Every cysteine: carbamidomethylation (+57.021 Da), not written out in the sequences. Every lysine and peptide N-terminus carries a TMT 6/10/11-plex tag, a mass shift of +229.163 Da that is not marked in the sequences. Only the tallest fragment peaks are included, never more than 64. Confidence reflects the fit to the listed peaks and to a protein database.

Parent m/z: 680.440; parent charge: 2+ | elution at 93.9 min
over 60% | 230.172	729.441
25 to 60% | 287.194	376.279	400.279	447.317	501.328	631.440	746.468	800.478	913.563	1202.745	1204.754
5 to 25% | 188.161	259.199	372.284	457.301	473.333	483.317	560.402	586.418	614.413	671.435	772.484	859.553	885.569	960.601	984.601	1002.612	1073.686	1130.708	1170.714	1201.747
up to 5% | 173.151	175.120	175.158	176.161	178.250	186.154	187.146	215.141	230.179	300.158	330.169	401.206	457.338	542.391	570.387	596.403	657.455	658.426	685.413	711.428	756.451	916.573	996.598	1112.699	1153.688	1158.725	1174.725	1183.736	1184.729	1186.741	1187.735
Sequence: GLTIDALAK
Chance of being right: 99%
PTMs: only the fixed ones; Molecular formula: C56[13C]8H112N12[15N]2O17; Calculated monoisotopic mass: 1358.8539 Da; Intensity explained: 77%; Bond coverage: 8 of 8; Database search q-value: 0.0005; From protein: Peptidoglycan-binding LysM (Dhaf_2242, B8FSR2); Species: Desulfitobacterium hafniense; Measured neutral mass: 1358.865 Da
Fragment annotation: 376.279 [y1], 447.317 [y2], 560.402 [y3], 631.440 [y4], 746.468 [y5], 859.553 [y6], 960.601 [y7], 1073.686 [y8], 287.194 [b1], 400.279 [b2], 501.328 [b3], 614.413 [b4], 729.441 [b5], 800.478 [b6], 913.563 [b7], 984.601 [b8], 542.391 [y3-H2O], 483.317 [b3-H2O], 596.403 [b4-H2O], 711.428 [b5-H2O], 259.199 [a1], 372.284 [a2], 473.333 [a3], 586.418 [a4], 772.484 [a6], 885.569 [a7], 671.435 [precursor-H2O++], 187.146 [int LT-CO], 215.141 [int LT], 300.158 [int IDA], 330.169 [int TID], 401.206 [int TIDA], 230.172 [cleaved tag]

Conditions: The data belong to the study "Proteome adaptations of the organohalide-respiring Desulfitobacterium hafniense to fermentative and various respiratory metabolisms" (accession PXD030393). organism=Desulfitobacterium hafniense DCB-2. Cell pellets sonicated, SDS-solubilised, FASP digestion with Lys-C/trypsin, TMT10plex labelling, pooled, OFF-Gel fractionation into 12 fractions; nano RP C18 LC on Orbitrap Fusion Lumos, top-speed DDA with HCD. Conditions of this sample: strain: DCB-2; material: cells; extract: OFF-Gel peptide fraction; fraction: 06. The proteins underwent trypsin digestion. Measured on Orbitrap Fusion Lumos (HCD).